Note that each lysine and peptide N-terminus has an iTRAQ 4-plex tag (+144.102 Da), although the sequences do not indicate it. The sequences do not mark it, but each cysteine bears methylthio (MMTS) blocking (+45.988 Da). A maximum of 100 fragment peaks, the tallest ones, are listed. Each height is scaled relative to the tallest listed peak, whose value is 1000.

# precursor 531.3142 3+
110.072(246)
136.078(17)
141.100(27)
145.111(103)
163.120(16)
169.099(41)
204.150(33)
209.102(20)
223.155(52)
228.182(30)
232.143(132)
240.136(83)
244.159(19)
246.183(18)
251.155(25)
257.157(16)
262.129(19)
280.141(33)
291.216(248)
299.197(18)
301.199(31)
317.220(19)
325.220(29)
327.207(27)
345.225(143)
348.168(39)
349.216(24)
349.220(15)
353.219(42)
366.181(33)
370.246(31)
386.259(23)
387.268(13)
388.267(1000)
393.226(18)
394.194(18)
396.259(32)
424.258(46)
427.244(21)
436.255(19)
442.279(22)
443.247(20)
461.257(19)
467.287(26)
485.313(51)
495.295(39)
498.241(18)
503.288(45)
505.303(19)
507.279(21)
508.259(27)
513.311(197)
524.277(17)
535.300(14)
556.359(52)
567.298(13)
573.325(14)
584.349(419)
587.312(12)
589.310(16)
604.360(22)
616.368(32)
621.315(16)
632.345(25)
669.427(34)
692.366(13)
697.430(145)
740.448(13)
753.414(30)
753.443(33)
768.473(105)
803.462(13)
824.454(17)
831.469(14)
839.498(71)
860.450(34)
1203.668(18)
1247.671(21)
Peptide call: SLPAALAAHIDPK (confidence 99%)
Modified residues: only the fixed ones
Matched intensity: 71%
Backbone bonds with an ion: 12 of 12
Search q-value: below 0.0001
Protein match: Phosphoribosylformylglycinamidine cyclo-ligase (purM, A0A2W1JZN4)
Position in protein: 259-271
Organism: Acidithiobacillus ferrooxidans
Measured neutral mass: 1590.921 Da
Fragment matches: 388.267 y2 | 584.349 b5 | 291.216 y1 | 110.072 immonium H | 513.311 b4 | 697.430 b6 | 345.225 b2 | 232.143 b1 | 768.473 b7 | 240.136 int(PAA) | 839.498 b8 | 556.359 a5 | 424.258 int(PAALA) | 503.288 y3 | 353.219 int(LPAA) | 495.295 int(PAALAA) | 204.150 a1 | 280.141 int(AAH) | 753.443 y5 | 616.368 y4 | 442.279 b3 | 209.102 int(AH) | 393.226 int(LAAH)

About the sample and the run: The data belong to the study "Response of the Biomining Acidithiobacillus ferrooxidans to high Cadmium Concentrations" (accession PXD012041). Biological source: Acidithiobacillus ferrooxidans ATCC 53993. Experimental condition: strain: ATCC 53993; material: cells; itraq mix: control (114), adapted to 100 mM CdSO4 (115), 60 min shock in 75 mM CdSO4 (116). Enzyme: trypsin. These spectra were measured on TripleTOF 5600.